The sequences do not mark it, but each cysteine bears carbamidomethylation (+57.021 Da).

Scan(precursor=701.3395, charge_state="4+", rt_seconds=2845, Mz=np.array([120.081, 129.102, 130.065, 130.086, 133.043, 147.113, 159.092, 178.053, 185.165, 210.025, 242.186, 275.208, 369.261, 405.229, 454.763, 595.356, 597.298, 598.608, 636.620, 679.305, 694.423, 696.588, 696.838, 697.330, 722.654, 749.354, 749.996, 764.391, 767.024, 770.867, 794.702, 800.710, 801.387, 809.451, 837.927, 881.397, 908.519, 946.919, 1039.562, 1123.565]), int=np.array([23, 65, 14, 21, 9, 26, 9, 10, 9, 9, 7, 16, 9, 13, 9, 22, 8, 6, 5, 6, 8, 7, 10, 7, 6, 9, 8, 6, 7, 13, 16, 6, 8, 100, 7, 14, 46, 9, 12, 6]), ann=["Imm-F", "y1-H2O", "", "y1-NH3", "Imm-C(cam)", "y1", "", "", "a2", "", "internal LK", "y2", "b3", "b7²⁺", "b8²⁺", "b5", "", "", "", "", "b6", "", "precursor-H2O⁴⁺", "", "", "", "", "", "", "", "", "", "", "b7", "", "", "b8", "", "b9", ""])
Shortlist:
#1 LVRPEVDVMCTAFHDNEETFLKK with an aluminium ion in place of three protons (+23.958 Da); the site is not settled | weak

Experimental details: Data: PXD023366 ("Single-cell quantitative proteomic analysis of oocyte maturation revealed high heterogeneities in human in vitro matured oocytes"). The analysed material came from Homo sapiens. Recorded for this sample: material: oocyte (single cell); time: germinal vesicle stage; treatment: none (immature). The proteins were cleaved with trypsin. These are HCD spectra acquired on Q Exactive HF.